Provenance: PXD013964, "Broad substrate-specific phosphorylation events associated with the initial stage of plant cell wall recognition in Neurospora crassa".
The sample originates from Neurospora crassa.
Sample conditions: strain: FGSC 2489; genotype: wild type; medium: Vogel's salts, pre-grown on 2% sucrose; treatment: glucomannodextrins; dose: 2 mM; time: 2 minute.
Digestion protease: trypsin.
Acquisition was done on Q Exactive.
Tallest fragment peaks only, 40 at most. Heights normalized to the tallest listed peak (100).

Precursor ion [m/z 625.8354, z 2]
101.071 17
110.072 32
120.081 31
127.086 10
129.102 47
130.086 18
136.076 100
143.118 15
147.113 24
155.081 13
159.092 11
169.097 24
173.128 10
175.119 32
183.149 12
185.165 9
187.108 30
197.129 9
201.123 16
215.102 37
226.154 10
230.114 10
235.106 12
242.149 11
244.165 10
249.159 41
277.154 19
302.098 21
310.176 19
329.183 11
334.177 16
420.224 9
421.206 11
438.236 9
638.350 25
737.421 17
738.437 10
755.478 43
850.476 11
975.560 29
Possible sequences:
1) VDADLVSLQYK, 99%
Precursor mass error: +0.7 ppm
Explained intensity: 47%
Bond coverage: 6 of 10
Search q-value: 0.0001
Neutral mass: 1249.656 Da
Fragment assignments:
imm. Y 136.076
y1-H2O 129.102
b2 215.102
a2 187.108
y5 638.350
y1 147.113
DAD internal 302.098
y2 310.176
y1-NH3 130.086
imm. Q 101.071
y6 737.421
y3-NH3 421.206
SLQ internal 329.183
y3 438.236
y3-H2O 420.224